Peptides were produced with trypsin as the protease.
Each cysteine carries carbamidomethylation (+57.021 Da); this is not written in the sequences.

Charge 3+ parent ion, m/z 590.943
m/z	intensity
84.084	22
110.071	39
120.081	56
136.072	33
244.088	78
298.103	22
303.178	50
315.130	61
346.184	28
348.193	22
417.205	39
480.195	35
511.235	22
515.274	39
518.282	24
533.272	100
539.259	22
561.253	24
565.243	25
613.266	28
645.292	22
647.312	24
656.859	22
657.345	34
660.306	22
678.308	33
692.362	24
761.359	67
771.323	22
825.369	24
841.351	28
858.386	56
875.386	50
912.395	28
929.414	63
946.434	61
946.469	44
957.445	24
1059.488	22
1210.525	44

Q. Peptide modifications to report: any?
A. Negative.

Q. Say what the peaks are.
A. 303.178: y2, 533.272: y4, 647.312: y5, 761.359: y6, 875.386: y7, 946.434: y8, 244.088: b2, 315.130: b3, 678.308: b6, 825.369: b7, 858.386: y7-NH3, 929.414: y8-NH3, 298.103: b3-NH3, 660.306: b6-H2O, 348.193: SLF internal, 120.081: imm. F

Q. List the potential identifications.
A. DQAYSLFANNNTEQR (confidence 0.99)

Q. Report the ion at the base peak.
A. The identity of the m/z 533.272 peak is y4: the last 4 residues (TEQR), charge 1+.

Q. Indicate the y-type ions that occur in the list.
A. y2, y4, y5, y6, y7 and y8.

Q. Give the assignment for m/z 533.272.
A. That peak, m/z 533.272, is y4: the last 4 residues (TEQR), charge 1+.